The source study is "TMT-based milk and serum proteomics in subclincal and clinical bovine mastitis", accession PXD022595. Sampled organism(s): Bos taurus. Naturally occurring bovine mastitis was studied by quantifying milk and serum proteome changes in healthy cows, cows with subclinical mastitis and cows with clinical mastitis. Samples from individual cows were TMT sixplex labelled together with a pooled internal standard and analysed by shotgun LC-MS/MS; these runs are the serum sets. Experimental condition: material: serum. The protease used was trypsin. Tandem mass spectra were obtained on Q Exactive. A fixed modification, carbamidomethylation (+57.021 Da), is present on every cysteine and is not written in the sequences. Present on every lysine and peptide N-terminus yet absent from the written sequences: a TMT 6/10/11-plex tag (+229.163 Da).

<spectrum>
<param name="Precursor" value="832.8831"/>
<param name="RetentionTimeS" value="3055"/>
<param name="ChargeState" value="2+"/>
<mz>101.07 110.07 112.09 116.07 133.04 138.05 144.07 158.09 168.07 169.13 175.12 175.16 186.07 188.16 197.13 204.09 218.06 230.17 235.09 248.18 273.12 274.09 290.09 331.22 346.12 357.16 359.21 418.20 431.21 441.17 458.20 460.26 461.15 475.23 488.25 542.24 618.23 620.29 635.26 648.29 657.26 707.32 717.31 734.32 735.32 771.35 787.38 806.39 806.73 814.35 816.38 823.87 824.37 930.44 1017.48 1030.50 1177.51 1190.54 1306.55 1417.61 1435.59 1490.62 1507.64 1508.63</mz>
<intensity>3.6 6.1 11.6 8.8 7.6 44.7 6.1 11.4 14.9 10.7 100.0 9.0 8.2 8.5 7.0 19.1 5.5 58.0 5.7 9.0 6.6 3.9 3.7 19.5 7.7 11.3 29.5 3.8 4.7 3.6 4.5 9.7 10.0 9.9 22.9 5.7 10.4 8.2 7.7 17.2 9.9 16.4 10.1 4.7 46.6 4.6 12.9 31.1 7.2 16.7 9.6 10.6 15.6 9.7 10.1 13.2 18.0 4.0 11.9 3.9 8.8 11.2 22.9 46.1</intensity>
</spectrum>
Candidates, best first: {"EECSVPVCGQDR": "high"}
Chemical formula: C63[13C]4H110N19[15N]O25S2 | Theoretical neutral mass: 1663.7497 Da | Intensity explained: 67% | Protein match: Prothrombin (F2, P00735) | Organism: Bos taurus
Identified fragments: 101.07 -> immonium Q; 112.09 -> immonium R-NH3; 133.04 -> immonium C(cam); 158.09 -> y1-NH3; 169.13 -> internal VP-CO; 175.12 -> y1; 197.13 -> internal VP; 218.06 -> internal CG; 230.17 -> cleaved tag; 273.12 -> y2-NH3; 331.22 -> a1; 346.12 -> internal CGQ; 357.16 -> internal PVC; 359.21 -> b1; 418.20 -> y3; 458.20 -> y4-NH3; 460.26 -> a2; 461.15 -> internal CGQD; 475.23 -> y4; 488.25 -> b2; 542.24 -> internal PVCGQ; 618.23 -> y5-NH3; 620.29 -> a3; 635.26 -> y5; 648.29 -> b3; 657.26 -> internal PVCGQD; 707.32 -> a4; 717.31 -> b4-H2O; 734.32 -> y6; 735.32 -> b4; 814.35 -> y7-NH3; 816.38 -> b5-H2O; 823.87 -> parent-H2O++; 824.37 -> parent-NH3++; 930.44 -> y8; 1017.48 -> y9; 1030.50 -> b7; 1177.51 -> y10; 1190.54 -> b8; 1306.55 -> y11